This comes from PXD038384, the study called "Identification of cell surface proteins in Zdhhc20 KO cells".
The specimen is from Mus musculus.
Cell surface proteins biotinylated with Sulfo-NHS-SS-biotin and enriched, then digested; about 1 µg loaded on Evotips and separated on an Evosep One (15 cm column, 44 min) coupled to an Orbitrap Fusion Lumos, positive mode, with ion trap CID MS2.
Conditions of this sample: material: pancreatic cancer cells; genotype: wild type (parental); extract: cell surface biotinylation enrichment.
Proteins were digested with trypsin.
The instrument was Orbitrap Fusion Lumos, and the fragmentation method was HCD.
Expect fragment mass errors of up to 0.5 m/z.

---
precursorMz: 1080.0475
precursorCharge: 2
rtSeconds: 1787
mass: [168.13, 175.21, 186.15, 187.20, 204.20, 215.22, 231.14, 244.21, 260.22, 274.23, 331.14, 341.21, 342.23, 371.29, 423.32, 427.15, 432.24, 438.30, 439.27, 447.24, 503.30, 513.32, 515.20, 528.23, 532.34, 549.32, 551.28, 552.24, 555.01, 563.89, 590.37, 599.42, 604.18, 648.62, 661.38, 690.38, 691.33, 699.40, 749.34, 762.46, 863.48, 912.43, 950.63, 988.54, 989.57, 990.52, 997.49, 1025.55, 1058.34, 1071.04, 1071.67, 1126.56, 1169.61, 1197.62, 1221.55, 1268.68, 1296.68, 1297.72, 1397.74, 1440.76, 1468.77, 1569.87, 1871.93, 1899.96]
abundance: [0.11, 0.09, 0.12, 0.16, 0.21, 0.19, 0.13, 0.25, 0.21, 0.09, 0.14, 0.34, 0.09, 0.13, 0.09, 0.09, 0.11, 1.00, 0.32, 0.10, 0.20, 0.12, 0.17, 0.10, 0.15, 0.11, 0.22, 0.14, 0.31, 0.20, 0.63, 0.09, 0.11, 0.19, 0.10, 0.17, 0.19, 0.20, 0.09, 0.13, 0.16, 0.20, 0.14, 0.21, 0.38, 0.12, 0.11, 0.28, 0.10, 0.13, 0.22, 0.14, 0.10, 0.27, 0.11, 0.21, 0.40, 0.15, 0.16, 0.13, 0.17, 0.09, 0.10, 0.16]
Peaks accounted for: 186.15 a2; 260.22 y2; 371.29 y3-H2O; 503.30 y4; 555.01 b10-H2O 2+; 563.89 b10 2+; 590.37 y5; 599.42 b11 2+; 691.33 y6; 699.40 b13 2+; 749.34 b7; 762.46 y7; 863.48 y8; 912.43 b8; 950.63 b18 2+; 997.49 a9; 1025.55 b9; 1071.04 prec-H2O 2+; 1126.56 b10; 1169.61 a11; 1197.62 b11; 1268.68 a12; 1296.68 b12; 1297.72 b12 isotope; 1397.74 b13; 1440.76 a14; 1468.77 b14; 1569.87 b15; 1871.93 a18; 1899.96 b18
Call: RGEFTGTYITAVTATSNEIK (0.90)
Formula: C94H151N25O33
Error: -4.7 ppm
Matched intensity: 47%
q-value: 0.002
From protein: Avidin (AVD, P02701)
Location: 50-69
Neutral mass: 2158.080 Da
Stretches of unproven order: R1-T7, N17-E18, I19-K20